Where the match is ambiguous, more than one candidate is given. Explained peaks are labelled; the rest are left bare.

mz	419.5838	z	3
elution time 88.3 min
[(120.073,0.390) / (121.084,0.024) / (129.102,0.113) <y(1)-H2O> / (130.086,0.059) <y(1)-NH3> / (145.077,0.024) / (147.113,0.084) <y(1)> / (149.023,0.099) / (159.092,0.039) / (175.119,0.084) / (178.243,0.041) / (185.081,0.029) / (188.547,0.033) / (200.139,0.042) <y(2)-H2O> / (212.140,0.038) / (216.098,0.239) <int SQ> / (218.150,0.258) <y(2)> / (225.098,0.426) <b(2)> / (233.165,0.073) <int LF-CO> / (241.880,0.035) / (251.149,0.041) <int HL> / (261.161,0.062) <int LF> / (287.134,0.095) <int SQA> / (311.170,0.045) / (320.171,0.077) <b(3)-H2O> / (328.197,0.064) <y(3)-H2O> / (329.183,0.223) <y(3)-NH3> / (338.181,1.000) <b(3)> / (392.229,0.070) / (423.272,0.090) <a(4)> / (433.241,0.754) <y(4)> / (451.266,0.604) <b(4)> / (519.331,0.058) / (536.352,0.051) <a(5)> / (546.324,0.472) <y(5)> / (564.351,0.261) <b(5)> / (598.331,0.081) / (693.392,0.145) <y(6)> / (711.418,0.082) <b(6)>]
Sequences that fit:
1. SHLLLFLSQAK	almost certain
Modified residues: none; Theoretical neutral mass: 1255.7289 Da; Matched intensity: 83%; Backbone bonds with an ion: 8 of 10; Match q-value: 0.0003; Source protein: protein disulfide-isomerase (g.27572, A0A1B6FNJ8); Position in protein: 252-262; Order taken from the database: S1-H2, S8-Q9

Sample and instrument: The sample: organism: Cuerna striata; material: spermatostyles (pooled from several males); extract: SDS-PAGE gel slice, in-gel tryptic digest; fraction: gel slice 3. Enzymatic digestion was performed using trypsin. Recorded on Orbitrap Fusion Lumos.